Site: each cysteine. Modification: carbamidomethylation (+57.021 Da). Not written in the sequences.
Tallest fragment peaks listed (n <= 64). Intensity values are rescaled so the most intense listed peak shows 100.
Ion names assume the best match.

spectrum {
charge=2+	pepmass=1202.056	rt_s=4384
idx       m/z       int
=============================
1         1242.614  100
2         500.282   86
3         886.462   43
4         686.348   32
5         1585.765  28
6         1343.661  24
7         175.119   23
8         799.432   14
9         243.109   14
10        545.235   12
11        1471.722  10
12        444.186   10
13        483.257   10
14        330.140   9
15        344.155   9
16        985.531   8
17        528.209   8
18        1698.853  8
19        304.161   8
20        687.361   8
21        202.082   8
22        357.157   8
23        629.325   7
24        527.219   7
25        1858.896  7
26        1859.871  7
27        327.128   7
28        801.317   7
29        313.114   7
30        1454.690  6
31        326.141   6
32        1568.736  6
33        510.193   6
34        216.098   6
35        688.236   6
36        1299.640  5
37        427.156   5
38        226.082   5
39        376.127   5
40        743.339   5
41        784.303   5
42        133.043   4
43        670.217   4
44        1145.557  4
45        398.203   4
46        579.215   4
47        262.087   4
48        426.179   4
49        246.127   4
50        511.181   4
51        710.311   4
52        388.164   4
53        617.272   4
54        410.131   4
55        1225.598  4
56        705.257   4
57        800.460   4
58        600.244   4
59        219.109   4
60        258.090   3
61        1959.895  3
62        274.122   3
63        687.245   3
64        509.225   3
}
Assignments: 175.12: y_1, 304.16: y_2, 500.28: y_4, 629.33: y_5, 686.35: y_6, 799.43: y_7, 886.46: y_8, 985.53: y_9, 1145.56: y_10, 1242.61: y_11, 1343.66: y_12, 1471.72: y_13, 1585.77: y_14, 1698.85: y_15, 202.08: b_2, 330.14: b_3, 444.19: b_4, 545.24: b_5, 705.26: b_6, 483.26: y_4-NH3, 1225.60: y_11-NH3, 1454.69: y_13-NH3, 1568.74: y_14-NH3, 313.11: b_3-NH3, 427.16: b_4-NH3, 527.22: b_5-H2O, 528.21: b_5-NH3, 687.25: b_6-H2O, 688.24: b_6-NH3, 801.32: b_7-NH3, 216.10: internal-NT, 243.11: internal-NQ, 246.13: internal-CI-CO, 258.09: internal-PC, 262.09: internal-TC, 274.12: internal-CI, 344.16: internal-QNT, 357.16: internal-PCV, 376.13: internal-NTC, 388.16: internal-CIN, 133.04: C(cam) immonium
Call: SNQNTCINQTPCVSLGEPVER
Certainty: 99%
Other possibilities: none found
Modified residues: only the fixed ones
Molecular formula: C96H159N31O37S2
Calculated mass: 2402.0955 Da
Explained intensity: 84%
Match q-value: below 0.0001
Taxon: Proteus mirabilis

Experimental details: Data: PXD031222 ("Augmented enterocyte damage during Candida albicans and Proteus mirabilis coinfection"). Species listed for the study: Candida albicans and Proteus mirabilis HI4320. Recorded for this sample: strain: HI4320; medium: KBM cell culture medium; treatment: none (unconditioned medium); time: 5 h. Cleavage enzyme: trypsin. The measurements were made on Q Exactive HF.